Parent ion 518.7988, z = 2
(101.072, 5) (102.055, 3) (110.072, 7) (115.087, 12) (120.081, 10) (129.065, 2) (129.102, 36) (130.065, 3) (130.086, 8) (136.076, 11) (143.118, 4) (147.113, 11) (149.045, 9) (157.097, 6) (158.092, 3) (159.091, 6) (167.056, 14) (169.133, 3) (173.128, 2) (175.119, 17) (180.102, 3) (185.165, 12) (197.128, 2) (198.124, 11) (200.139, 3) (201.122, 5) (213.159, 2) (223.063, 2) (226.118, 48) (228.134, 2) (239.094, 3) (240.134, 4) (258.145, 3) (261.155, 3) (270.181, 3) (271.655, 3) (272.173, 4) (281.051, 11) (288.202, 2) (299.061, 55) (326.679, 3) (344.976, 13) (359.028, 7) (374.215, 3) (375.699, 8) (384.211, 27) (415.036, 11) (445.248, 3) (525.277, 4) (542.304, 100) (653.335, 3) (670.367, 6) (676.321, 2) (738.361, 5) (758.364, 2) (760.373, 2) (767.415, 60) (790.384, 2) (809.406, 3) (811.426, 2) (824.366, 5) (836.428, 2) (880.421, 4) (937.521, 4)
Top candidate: VGLPQPAAQR
Match confidence: 99%
Modifications: none; Formula: C45H77N15O13; Precursor error: +0.5 ppm; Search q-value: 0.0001; Source protein: Serine/threonine-protein kinase SBK2 (Sbk2, P0C5K1); Location: 153-162; Species: Mus musculus
Fragment ions: 175.119 [y_1] | 374.215 [y_3] | 445.248 [y_4] | 542.304 [y_5] | 271.655 [y_5(2+)] | 670.367 [y_6] | 767.415 [y_7] | 384.211 [y_7(2+)] | 937.521 [y_9] | 157.097 [b_2] | 270.181 [b_3] | 158.092 [y_1-NH3] | 525.277 [y_5-NH3] | 653.335 [y_6-NH3] | 375.699 [y_7-NH3(2+)] | 129.102 [a_2] | 198.124 [internal PQ-CO] | 226.118 [internal PQ] | 240.134 [internal PAA] | 101.072 [Imm-Q]

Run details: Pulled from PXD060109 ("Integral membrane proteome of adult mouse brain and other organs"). The sample was obtained from Mus musculus. Label-free quantitative proteomics of integral membrane fractions from brain and other organs of adult wild-type mice, used to compare the abundance of calcium transport systems (PMCA, NCX, SERCA) across tissues. There is one run per tissue. Conditions of this sample: genotype: wild type; material: skeletal muscle; extract: integral membrane fraction (carbonate-extracted); time: adult. The sample was digested using trypsin.